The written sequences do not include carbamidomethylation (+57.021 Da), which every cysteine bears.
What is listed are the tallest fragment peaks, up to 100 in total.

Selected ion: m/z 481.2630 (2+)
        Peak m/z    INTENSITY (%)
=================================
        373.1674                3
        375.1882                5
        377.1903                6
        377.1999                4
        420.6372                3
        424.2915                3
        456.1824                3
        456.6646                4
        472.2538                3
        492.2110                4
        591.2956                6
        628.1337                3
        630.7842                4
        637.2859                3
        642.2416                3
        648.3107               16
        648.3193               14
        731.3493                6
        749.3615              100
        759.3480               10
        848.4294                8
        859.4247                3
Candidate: LVTGVDAMR (very strong, 99%)
Molecular formula: C40H72N12O13S | Share of listed intensity explained: 70% | Cleavages seen: 5 of 8 | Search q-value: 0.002 | Precursor neutral mass: 960.511 Da | Residues whose order the peaks leave open: V5-D6, A7-R9
Fragment assignments: 375.19 y(7) 2+, 377.20 y(3), 472.25 p-H2O 2+, 591.30 y(5), 648.31 y(6), 731.35 y(7)-H2O, 749.36 y(7), 848.43 y(8)

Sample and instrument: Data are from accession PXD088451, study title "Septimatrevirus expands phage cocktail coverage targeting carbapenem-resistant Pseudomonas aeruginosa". Proteins were proteolysed with trypsin. The peptides were measured on timsTOF HT.